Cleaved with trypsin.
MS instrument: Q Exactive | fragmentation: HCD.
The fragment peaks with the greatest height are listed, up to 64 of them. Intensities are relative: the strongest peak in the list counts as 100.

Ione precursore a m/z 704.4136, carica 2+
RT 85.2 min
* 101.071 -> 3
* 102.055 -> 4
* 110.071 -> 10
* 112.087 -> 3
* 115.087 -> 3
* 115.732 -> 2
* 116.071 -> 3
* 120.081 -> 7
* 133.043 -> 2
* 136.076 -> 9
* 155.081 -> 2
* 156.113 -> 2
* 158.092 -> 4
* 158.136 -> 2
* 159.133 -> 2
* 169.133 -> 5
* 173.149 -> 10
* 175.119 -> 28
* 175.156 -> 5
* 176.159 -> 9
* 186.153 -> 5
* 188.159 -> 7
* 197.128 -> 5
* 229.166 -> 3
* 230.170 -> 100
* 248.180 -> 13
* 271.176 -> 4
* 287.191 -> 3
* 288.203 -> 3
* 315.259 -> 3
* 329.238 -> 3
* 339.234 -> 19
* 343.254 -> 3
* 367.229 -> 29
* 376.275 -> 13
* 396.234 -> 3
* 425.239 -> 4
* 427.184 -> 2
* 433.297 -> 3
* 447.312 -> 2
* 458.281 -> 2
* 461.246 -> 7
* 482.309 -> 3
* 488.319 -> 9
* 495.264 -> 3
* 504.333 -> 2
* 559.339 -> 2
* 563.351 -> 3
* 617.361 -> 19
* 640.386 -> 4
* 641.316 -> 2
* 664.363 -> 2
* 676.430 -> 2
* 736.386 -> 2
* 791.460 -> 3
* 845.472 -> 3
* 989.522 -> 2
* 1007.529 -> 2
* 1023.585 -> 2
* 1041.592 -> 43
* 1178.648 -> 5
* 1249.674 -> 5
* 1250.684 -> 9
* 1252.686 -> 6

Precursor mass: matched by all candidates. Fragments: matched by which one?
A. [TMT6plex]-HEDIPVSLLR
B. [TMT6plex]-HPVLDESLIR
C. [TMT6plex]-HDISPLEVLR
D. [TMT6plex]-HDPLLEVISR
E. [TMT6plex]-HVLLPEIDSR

Option B, [TMT6plex]-HPVLDESLIR.

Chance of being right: 0.99
Fragment ions:
175.119: y1
288.203: y2
488.319: y4
617.361: y5
845.472: y7
1041.592: y9
367.229: b1
563.351: b3
676.430: b4
791.460: b5
396.234: b5++
1007.529: b7
158.092: y1-NH3
271.176: y2-NH3
1023.585: y9-H2O
989.522: b7-H2O
495.264: b7-H2O++
339.234: a1
425.239: int. PVLD
641.316: int. PVLDES
102.055: imm. E
110.071: imm. H
112.087: imm. R-NH3
230.170: intact tag